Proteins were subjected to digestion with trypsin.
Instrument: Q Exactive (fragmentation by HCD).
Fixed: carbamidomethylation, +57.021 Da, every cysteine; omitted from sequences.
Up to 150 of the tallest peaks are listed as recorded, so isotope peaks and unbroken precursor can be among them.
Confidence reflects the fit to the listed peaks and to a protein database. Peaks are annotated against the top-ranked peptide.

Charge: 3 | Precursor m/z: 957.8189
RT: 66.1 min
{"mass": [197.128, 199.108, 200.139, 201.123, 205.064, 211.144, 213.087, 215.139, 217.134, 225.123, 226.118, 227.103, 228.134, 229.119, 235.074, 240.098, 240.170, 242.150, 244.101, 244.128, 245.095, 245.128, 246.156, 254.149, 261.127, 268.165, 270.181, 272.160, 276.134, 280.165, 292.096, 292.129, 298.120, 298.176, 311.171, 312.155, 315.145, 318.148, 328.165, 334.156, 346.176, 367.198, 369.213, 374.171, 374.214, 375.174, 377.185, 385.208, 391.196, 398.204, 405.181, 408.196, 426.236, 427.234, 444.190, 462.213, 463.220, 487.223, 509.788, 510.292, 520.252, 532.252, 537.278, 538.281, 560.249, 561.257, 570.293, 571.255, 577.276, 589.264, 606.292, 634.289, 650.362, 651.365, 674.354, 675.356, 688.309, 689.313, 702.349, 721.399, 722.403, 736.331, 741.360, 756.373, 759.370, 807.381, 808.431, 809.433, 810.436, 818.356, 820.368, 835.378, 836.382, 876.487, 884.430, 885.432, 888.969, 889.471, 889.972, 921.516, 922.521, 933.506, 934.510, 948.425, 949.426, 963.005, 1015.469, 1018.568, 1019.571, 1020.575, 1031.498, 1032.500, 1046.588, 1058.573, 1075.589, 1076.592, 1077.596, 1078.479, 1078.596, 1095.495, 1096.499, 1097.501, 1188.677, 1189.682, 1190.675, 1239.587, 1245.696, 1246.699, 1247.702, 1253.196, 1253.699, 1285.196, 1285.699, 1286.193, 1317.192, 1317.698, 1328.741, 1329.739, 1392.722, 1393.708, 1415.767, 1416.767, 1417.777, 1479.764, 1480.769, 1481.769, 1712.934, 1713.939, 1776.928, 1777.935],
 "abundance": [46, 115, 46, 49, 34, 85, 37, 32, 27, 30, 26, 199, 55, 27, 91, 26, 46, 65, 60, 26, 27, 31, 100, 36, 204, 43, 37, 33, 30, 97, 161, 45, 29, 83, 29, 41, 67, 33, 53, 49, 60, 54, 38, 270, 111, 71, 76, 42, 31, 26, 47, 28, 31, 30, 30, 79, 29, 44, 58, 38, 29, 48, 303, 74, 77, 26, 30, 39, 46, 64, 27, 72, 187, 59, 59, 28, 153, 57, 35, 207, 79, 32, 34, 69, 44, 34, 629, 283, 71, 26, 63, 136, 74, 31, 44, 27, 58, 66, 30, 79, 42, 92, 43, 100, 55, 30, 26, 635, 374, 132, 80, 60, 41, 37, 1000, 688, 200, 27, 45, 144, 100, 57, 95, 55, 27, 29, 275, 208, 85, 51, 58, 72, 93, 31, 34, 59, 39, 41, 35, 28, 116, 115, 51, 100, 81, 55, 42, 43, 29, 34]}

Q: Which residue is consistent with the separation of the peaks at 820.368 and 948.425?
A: Gap 128.057: glutamine (Q), residue mass 128.059.

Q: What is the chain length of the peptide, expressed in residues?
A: 25 residues.

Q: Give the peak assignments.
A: [(246.156, "y_2"), (374.214, "y_3"), (537.278, "y_4"), (650.362, "y_5"), (721.399, "y_6"), (808.431, "y_7"), (921.516, "y_8"), (1018.568, "y_9"), (509.788, "y_9++"), (1075.589, "y_10"), (1188.677, "y_11"), (1245.696, "y_12"), (1392.722, "y_13"), (1479.764, "y_14"), (1776.928, "y_17"), (888.969, "y_17++"), (261.127, "b_2"), (487.223, "b_4"), (634.289, "b_5"), (820.368, "b_6"), (948.425, "b_7"), (1095.495, "b_8"), (520.252, "y_4-NH3"), (1058.573, "y_10-NH3"), (1415.767, "y_14-CH4SO"), (1712.934, "y_17-CH4SO"), (197.128, "b_2-CH4SO"), (570.293, "b_5-CH4SO"), (756.373, "b_6-CH4SO"), (884.430, "b_7-CH4SO"), (1031.498, "b_8-CH4SO"), (1078.479, "b_8-NH3"), (606.292, "a_5"), (199.108, "internal PT"), (201.123, "internal TV"), (205.064, "internal M(ox)G"), (211.144, "internal PI"), (217.134, "internal FP-CO"), (227.103, "internal PE"), (228.134, "internal GLG"), (235.074, "internal SM(ox)"), (245.095, "internal M(ox)P"), (245.128, "internal FP"), (254.149, "internal ISA-H2O"), (268.165, "internal LGP"), (272.160, "internal ISA"), (276.134, "internal QF"), (280.165, "internal PTV-H2O"), (292.096, "internal SM(ox)G"), (292.129, "internal YQ"), (298.176, "internal PTV"), (315.145, "internal WQ"), (318.148, "internal M(ox)GL"), (328.165, "internal FPT-H2O"), (334.156, "internal FW"), (346.176, "internal FPT"), (369.213, "internal PISA"), (374.171, "internal PEF"), (385.208, "internal PTVS"), (405.181, "internal SM(ox)GL"), (462.213, "internal FWQ"), (560.249, "internal PEFW"), (589.264, "internal PTVSM(ox)G"), (688.309, "internal PEFWQ"), (835.378, "internal PEFWQF"), (375.174, "internal PEF 13C"), (463.220, "internal FWQ 13C"), (510.292, "y_9++ 13C"), (538.281, "y_4 13C"), (561.257, "internal PEFW 13C"), (651.365, "y_5 13C"), (689.313, "internal PEFWQ 13C"), (722.403, "y_6 13C"), (809.433, "y_7 13C"), (810.436, "y_7 13C2"), (836.382, "internal PEFWQF 13C"), (885.432, "b_7-CH4SO 13C"), (889.471, "y_17++ 13C"), (889.972, "y_17++ 13C2"), (922.521, "y_8 13C"), (949.426, "b_7 13C"), (1019.571, "y_9 13C"), (1020.575, "y_9 13C2"), (1032.500, "b_8-CH4SO 13C"), (1076.592, "y_10 13C"), (1077.596, "y_10 13C2"), (1078.596, "y_10 13C3"), (1096.499, "b_8 13C"), (1097.501, "b_8 13C2"), (1189.682, "y_11 13C"), (1190.675, "y_11 13C2"), (1246.699, "y_12 13C"), (1247.702, "y_12 13C2"), (1416.767, "y_14-CH4SO 13C"), (1417.777, "y_14-CH4SO 13C2"), (1480.769, "y_14 13C"), (1481.769, "y_14 13C2"), (1713.939, "y_17-CH4SO 13C"), (1777.935, "y_17 13C")]

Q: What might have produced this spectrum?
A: LM(ox)PEFWQFPTVSM(ox)GLGPISAIYQAR
Match probability: 90%

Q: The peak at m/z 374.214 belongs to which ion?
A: Identity of m/z 374.214: y_3 - the last 3 residues (QAR), charge 1+.